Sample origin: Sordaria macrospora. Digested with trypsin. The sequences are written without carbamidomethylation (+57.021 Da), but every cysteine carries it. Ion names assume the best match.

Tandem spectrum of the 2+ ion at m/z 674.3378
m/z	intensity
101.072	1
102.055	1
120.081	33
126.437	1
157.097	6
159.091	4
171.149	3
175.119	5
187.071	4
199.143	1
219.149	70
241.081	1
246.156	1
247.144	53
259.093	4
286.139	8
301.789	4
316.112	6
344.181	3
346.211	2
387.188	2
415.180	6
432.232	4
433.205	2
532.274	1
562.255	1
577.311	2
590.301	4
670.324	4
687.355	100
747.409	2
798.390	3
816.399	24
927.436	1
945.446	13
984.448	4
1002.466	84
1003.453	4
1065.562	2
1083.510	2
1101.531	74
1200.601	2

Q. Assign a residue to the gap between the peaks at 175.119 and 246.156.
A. Observed difference: 71.037. Matching residue: alanine (A). Residue mass: 71.037.

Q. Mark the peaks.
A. {"imm. E": 102.055, "imm. F": 120.081, "int VG": 157.097, "imm. W": 159.091, "int VV-CO": 171.149, "y1": 175.119, "int GE": 187.071, "int VV": 199.143, "a2": 219.149, "int EE-H2O": 241.081, "y2": 246.156, "b2": 247.144, "int EE": 259.093, "int VGE": 286.139, "int GEE": 316.112, "y6(2+)": 344.181, "b3": 346.211, "int VGEE": 415.180, "y3": 432.232, "b5": 532.274, "y5": 590.301, "y6-NH3": 670.324, "y6": 687.355, "y7-H2O": 798.390, "y7": 816.399, "y8-H2O": 927.436, "y8": 945.446, "y9-H2O": 984.448, "y9": 1002.466, "y10-H2O": 1083.510, "y10": 1101.531, "y11": 1200.601}

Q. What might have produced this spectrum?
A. {"FVVGEEPGTWAR": "99%"}

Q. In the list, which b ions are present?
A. b2, b3 and b5.

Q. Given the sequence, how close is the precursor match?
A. m/z (calc) = 674.3382; error = -0.6 ppm.

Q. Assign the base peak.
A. At m/z 687.355 the ion is y6, which denotes the last 6 residues (PGTWAR), charge 1+.